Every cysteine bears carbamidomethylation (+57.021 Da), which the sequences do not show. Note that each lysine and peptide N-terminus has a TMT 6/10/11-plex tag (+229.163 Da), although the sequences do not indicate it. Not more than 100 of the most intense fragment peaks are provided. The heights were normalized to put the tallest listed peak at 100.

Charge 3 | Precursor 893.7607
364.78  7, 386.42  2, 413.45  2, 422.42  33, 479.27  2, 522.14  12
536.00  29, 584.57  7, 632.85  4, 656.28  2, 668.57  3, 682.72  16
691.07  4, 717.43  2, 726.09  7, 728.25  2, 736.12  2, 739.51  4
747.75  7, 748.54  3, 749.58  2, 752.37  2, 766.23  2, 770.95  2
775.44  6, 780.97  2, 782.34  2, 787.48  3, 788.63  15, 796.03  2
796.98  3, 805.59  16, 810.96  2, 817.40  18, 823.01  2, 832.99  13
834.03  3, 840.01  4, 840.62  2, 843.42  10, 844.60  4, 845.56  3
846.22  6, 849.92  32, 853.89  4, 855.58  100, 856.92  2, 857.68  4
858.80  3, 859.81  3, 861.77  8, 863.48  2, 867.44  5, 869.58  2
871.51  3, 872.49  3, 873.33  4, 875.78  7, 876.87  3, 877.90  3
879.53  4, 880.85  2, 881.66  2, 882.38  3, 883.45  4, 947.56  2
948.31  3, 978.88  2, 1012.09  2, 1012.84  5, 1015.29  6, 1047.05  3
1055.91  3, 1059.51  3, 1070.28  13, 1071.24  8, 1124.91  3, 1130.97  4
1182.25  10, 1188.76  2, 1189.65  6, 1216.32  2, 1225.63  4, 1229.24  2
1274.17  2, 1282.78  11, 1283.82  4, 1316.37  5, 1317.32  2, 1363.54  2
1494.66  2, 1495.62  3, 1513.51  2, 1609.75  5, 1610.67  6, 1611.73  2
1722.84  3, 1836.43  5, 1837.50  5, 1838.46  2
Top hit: RLNDN[Deamidated]GGLPPVSVDTEESHDSNP
Assignment confidence: firm, 98%
Formula: C108[13C]4H176N31[15N]O44
Calculated mass: 2678.2623 Da
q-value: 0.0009
From protein: Isoform 2 of Neuronal-specific septin-3 (SEPTIN3, Q9UH03-2)
Position in protein: 328-350
Organism: Homo sapiens
Observed mass: 2678.260 Da
Peak labels: b_5^2 (422.42), b_8^2 (536.00), y_6 (656.28), b_11^2 (682.72), b_12^2 (726.09), b_13^2 (775.44), b_20^3 (788.63), y_15^2 (805.59), b_21^3 (817.40), b_14^2 (832.99), b_5 (843.42), b_5 M+1 (844.60), b_22^3 (855.58), y_9 (1015.29), b_8 (1070.28), b_8 M+1 (1071.24), b_20^2 (1182.25), b_21^2 (1225.63), b_22^2 (1282.78), y_15 (1609.75), y_15 M+1 (1610.67), y_16 (1722.84)

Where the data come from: Species: Homo sapiens. Experimental condition: run type: fraction series; material: hiPSC-derived pancreatic endocrine cells and adult pancreatic islets (mixed in TMT pool); extract: basic pH reversed-phase peptide fraction. The peptides result from digestion with trypsin. Setup: Orbitrap Fusion, CID. Expect fragment mass errors of up to 0.5 m/z.